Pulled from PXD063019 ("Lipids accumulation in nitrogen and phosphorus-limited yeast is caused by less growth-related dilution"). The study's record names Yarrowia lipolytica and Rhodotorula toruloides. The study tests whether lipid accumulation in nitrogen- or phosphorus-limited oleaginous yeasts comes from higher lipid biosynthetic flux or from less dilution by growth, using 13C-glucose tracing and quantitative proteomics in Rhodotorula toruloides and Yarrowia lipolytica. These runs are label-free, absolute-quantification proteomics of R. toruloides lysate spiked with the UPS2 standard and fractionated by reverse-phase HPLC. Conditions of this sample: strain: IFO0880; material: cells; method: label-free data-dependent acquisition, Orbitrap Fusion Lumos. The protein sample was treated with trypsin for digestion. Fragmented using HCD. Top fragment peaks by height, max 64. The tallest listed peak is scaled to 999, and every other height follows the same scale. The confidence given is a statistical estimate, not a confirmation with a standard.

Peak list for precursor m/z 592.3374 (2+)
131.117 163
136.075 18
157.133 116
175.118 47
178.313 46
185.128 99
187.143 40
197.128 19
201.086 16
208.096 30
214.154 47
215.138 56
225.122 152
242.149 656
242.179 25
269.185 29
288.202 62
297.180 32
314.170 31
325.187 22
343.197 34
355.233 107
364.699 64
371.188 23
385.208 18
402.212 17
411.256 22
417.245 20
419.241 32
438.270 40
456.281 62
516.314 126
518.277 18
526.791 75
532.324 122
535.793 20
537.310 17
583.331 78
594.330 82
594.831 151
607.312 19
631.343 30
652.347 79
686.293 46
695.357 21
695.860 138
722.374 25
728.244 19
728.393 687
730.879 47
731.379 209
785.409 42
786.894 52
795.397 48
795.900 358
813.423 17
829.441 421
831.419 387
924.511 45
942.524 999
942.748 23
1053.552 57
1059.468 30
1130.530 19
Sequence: LQLTPDVEIR (99%)
Chemical formula: C52H90N14O17; Monoisotopic mass: 1182.6608 Da; Error: -0.5 ppm; Matched intensity: 60%; Bond coverage: 9 of 9; Source protein: Mon2 C-terminal domain-containing protein (FGENESH: predicted gene_15.88, A0A0K3CUK1); Position in protein: 651-660; Protein's organism: Rhodotorula toruloides; Observed mass: 1182.660 Da; Order not fixed by the main ion series: none
Peak assignments:
131.117 163 ?
136.075 18 ?
157.133 116 ?
175.118 47 y1
178.313 46 ?
185.128 99 ?
187.143 40 internal LT-CO
197.128 19 internal LT-H2O
201.086 16 ?
208.096 30 ?
214.154 47 a2
215.138 56 internal LT
225.122 152 b2-NH3
242.149 656 b2
242.179 25 ?
269.185 29 ?
288.202 62 y2
297.180 32 ?
314.170 31 ?
325.187 22 internal QLT-H2O
343.197 34 internal QLT
355.233 107 b3
364.699 64 y6(2+)
371.188 23 ?
385.208 18 ?
402.212 17 ?
411.256 22 ?
417.245 20 y3
419.241 32 ?
438.270 40 b4-H2O
456.281 62 b4
516.314 126 y4
518.277 18 ?
526.791 75 y9-H2O(2+)
532.324 122 ?
535.793 20 y9(2+)
537.310 17 ?
583.331 78 parent-H2O(2+)
594.330 82 ?
594.831 151 ?
607.312 19 ?
631.343 30 y5
652.347 79 ?
686.293 46 ?
695.357 21 ?
695.860 138 ?
722.374 25 ?
728.244 19 ?
728.393 687 y6
730.879 47 ?
731.379 209 ?
785.409 42 ?
786.894 52 ?
795.397 48 ?
795.900 358 ?
813.423 17 ?
829.441 421 y7
831.419 387 ?
924.511 45 y8-H2O
942.524 999 y8
942.748 23 ?
1053.552 57 y9-NH3
1059.468 30 ?
1130.530 19 ?